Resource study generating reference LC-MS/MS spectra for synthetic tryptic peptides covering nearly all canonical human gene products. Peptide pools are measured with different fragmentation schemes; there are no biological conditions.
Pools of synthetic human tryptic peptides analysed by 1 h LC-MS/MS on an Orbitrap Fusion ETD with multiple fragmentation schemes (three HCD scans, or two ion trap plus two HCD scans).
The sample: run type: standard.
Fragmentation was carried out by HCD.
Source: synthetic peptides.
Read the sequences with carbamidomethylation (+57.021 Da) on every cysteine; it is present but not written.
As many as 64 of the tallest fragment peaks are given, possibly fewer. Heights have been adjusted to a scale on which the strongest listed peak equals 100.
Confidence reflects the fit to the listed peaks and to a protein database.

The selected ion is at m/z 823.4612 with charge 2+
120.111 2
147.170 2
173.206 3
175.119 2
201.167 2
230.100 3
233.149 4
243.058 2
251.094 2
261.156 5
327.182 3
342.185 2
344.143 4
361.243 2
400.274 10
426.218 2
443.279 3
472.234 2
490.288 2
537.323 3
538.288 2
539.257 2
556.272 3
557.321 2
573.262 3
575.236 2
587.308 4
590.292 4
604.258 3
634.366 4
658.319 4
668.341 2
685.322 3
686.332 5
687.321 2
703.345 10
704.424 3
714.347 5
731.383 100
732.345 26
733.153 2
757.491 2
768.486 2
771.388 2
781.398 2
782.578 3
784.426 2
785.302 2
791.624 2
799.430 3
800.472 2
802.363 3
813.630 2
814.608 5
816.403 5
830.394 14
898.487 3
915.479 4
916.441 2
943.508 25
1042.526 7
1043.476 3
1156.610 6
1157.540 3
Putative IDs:
#1 IFTQNVLVPPHPQR - 60%
Fragment matches: 175.119 (y1) | 731.383 (y6) | 261.156 (b2) | 799.430 (b7-NH3) | 898.487 (b8-NH3)